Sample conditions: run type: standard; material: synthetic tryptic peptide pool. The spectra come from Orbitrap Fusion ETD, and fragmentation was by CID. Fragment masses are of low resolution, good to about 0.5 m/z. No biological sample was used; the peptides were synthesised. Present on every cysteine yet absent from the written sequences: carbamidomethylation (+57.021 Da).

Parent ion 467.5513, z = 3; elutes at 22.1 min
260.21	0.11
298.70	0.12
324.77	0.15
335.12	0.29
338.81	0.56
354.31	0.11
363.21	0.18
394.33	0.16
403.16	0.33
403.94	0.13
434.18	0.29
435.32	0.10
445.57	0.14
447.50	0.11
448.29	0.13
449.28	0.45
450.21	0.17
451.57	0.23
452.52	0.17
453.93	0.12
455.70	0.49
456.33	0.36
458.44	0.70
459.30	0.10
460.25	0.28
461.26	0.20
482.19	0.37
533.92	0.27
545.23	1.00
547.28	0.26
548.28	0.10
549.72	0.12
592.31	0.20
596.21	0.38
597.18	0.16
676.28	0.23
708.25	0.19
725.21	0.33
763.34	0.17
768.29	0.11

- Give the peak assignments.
  - 335.12: y2 +CR
- 482.19: y3 +F
- 596.21: y4 +N
- 298.70: y4^2+
- 725.21: y5 +E
- 363.21: y5^2+
- 434.18: b4
- 547.28: b5 +L
- 676.28: b6 +E
- 338.81: b6^2+
- 403.16: b7^2+ +E
- 460.25: b8^2+ +N
- 533.92: b9^2+ +F
- 708.25: y5-NH3
- 394.33: b7-H2O^2+
- 435.32: b4 isotope
- 597.18: y4 isotope

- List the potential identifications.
  1. PHAQLEENFCR [99%]